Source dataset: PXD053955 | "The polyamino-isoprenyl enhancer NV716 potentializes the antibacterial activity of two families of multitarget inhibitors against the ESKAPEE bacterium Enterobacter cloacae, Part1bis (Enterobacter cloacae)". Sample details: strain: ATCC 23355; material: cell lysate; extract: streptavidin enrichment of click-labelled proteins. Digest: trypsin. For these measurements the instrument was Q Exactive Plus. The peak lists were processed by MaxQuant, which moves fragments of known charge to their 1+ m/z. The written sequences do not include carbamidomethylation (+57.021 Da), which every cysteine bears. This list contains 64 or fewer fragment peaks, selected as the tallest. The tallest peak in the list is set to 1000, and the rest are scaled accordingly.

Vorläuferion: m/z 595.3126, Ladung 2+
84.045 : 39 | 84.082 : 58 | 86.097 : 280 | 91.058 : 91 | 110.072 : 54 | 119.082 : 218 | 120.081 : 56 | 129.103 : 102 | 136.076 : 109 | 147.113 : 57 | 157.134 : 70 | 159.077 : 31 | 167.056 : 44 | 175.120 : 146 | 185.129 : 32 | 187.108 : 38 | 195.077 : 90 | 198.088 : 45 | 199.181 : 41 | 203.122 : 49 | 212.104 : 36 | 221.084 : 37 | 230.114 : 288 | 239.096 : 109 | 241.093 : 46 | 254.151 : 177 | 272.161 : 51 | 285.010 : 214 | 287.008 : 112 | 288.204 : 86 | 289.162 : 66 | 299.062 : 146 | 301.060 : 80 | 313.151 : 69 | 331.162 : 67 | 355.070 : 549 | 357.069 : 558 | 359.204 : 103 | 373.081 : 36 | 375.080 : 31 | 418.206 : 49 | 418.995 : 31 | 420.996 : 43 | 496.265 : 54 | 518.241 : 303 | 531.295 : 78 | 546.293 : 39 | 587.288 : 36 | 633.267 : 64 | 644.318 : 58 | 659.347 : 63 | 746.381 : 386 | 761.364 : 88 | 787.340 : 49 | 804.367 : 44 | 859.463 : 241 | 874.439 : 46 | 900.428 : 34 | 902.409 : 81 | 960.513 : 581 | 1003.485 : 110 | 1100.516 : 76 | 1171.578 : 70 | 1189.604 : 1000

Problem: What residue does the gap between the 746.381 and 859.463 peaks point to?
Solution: gap=113.082; residue=leucine or isoleucine (L/I); residue mass=113.084

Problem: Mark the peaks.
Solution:
84.045  immonium E-H2O
86.097  immonium L/I
175.120  y1
212.104  b2-H2O
230.114  b2
289.162  y2
313.151  b3-H2O
331.162  b3
418.206  y3
531.295  y4
746.381  y6
859.463  y7
960.513  y8

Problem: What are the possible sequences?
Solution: TQTLSQLENR (confidence 0.99)